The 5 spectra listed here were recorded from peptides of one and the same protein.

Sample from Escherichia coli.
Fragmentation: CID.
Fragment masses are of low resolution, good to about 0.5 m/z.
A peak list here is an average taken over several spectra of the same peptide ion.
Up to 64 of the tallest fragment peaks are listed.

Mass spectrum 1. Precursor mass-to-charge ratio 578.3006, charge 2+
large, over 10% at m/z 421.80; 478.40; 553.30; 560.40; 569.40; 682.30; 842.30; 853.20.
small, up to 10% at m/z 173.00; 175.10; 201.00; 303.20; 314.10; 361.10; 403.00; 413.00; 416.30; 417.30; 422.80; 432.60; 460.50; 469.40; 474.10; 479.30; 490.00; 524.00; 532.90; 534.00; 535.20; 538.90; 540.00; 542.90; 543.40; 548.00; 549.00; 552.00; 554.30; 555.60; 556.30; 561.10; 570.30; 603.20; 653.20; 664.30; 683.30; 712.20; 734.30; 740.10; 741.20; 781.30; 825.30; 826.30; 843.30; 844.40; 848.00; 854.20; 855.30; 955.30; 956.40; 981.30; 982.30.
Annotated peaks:
- y1 +R, 175.10
- y2 +K, 303.20
- y3 +L, 416.30
- y4 +H, 553.30
- y5 +E, 682.30
- y6 +C[Carbamidomethyl], 842.30
- y6(2+), 421.80
- y7 +I, 955.30
- y7(2+), 478.40
- y8(2+) +E, 542.90
- b2 +AE, 201.00
- b6, 740.10
- b7 +L, 853.20
- b8 +K, 981.30
- precursor-18(2+), 569.40
- y3+i, 417.30
- y4+i, 554.30
- y5+i, 683.30
- b6+i, 741.20
- y6+i, 843.30
- b7+i, 854.20
- y7+i, 956.40
- b8+i, 982.30
Top candidate: AEIC[Carbamidomethyl]EHLKR (confidence 0.99)

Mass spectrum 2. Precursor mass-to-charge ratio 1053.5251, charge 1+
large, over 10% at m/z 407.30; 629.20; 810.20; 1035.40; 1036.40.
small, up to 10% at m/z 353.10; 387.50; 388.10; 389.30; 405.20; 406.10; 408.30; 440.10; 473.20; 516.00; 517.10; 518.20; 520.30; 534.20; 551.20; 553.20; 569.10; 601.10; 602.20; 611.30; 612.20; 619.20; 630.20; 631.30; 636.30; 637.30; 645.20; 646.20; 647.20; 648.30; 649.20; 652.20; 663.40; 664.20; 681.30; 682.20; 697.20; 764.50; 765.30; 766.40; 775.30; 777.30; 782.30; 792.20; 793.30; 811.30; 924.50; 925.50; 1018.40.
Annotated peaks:
- y3 +YPK, 407.30
- b5, 647.20
- b6 +Y, 810.20
- b4-18, 516.00
- b5-18, 629.20
- b6-18, 792.20
- precursor-18, 1035.40
- y3+i, 408.30
- b4-18+i, 517.10
- b5-18+i, 630.20
- b6-18+i, 793.30
- b6+i, 811.30
Top candidate: EFEQIYPK (confidence 0.99)

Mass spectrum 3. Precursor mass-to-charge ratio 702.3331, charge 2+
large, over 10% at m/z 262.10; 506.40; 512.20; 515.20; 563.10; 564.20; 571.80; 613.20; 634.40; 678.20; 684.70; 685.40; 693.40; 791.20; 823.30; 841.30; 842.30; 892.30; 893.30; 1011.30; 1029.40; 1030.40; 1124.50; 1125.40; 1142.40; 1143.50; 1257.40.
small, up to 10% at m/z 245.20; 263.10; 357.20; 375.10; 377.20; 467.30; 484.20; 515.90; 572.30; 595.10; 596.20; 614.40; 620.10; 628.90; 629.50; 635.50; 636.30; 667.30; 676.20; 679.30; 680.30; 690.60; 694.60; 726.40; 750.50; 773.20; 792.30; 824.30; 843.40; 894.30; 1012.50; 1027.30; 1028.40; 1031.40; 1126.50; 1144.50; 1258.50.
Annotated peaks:
- y3 +DDK, 377.20
- y4 +W, 563.10
- y5 +D, 678.20
- y6 +L, 791.20
- y7 +T, 892.30
- y8 +H, 1029.40
- y8(2+), 515.20
- y9 +I, 1142.40
- y10(2+) +N, 628.90
- b3 +FNI, 375.10
- b4 +H, 512.20
- b5 +T, 613.20
- b6 +L, 726.40
- b7 +D, 841.30
- b8 +W, 1027.30
- b10 +DD, 1257.40
- y6-18, 773.20
- y8-18, 1011.30
- b3-18, 357.20
- b5-18, 595.10
- b7-18, 823.30
- a4, 484.20
- y2 or b2, 262.10
- y9(2+) or b9(2+), 571.80
- b9-18 or y9-18, 1124.50
- precursor-18(2+), 693.40
- y4+i, 564.20
- y5+i, 679.30
- y6+i, 792.30
- b7+i, 842.30
- y7+i, 893.30
- b8+i, 1028.40
- y8+i, 1030.40
- y9+i, 1143.50
- b10+i, 1258.50
Top candidate: FNIHTLDWDDK (confidence 0.99)

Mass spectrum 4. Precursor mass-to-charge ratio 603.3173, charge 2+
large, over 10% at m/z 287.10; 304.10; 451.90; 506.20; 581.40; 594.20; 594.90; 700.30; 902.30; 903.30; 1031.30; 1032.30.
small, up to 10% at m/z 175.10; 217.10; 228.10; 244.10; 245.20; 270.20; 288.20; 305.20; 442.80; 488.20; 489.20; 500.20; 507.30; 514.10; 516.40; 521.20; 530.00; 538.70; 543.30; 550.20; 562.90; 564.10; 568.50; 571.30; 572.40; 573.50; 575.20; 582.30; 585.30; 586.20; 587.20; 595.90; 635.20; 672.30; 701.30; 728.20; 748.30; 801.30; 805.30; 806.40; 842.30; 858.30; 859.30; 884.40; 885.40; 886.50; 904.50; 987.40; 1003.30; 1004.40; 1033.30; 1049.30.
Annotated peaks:
- y1 +R, 175.10
- y4 +TTE, 506.20
- y5 +E, 635.20
- y6 +I, 748.30
- y7 +G, 805.30
- y8 +P, 902.30
- b5, 571.30
- b6 +E, 700.30
- b7 +T, 801.30
- b9 +TE, 1031.30
- b2-17, 287.10
- a5, 543.30
- a6, 672.30
- y2 or b2, 304.10
- y8(2+) or b8(2+), 451.90
- precursor-18(2+), 594.20
- y4+i, 507.30
- b6+i, 701.30
- y7+i, 806.40
- y8+i, 903.30
- b9+i, 1032.30
Top candidate: FRPGIETTER (confidence 0.99)

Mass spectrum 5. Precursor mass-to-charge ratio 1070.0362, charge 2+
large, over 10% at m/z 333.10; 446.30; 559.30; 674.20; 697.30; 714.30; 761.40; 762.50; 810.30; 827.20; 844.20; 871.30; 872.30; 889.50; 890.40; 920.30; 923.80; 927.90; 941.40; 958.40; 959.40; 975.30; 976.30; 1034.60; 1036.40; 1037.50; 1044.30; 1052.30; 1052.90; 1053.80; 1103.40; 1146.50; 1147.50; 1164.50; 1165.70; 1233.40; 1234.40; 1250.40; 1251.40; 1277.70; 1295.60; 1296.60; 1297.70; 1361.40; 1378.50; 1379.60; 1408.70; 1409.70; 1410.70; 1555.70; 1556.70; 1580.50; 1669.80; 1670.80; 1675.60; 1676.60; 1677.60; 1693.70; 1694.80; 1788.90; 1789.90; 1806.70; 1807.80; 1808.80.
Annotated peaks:
- y3 +GTR, 333.10
- y4 +L, 446.30
- y5 +I, 559.30
- y6 +D, 674.20
- y7 +S, 761.40
- y8 +Q, 889.50
- y9 +F, 1036.40
- y10 +Q, 1164.50
- y11 +M, 1295.60
- y12 +L, 1408.70
- y13 +F, 1555.70
- y14 +N, 1669.80
- y16(2+) +AN, 927.90
- b9, 844.20
- b10 +M, 975.30
- b11 +Q, 1103.40
- b12 +F, 1250.40
- b13 +Q, 1378.50
- b15 +SD, 1580.50
- b16 +I, 1693.70
- b17 +L, 1806.70
- y8-18, 871.30
- y8-17, 872.30
- y10-18, 1146.50
- y10-17, 1147.50
- b8-17, 714.30
- b9-17, 827.20
- b10-17, 958.40
- b12-17, 1233.40
- b13-17, 1361.40
- b16-18, 1675.60
- b16-17, 1676.60
- b17-18, 1788.90
- y7+i, 762.50
- y8+i, 890.40
- b10-17+i, 959.40
- b10+i, 976.30
- y9+i, 1037.50
- y10+i, 1165.70
- b12-17+i, 1234.40
- b12+i, 1251.40
- y11+i, 1296.60
- b13+i, 1379.60
- y12+i, 1409.70
- y13+i, 1556.70
- y14+i, 1670.80
- b16-17+i, 1677.60
- b16+i, 1694.80
- b17-18+i, 1789.90
- b17+i, 1807.80
Top candidate: GGAVANNFLMQFQSDILGTR (confidence 0.99)

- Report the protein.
  Glycerol kinase (glpK, P0A6F3).

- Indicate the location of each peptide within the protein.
  EFEQIYPK (35-42), AEICEHLKR (110-118), FNIHTLDWDDK (193-203), GGAVANNFLMQFQSDILGTR (411-430), FRPGIETTER (471-480).

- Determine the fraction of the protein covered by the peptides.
  58 of the 502 residues, or 12%.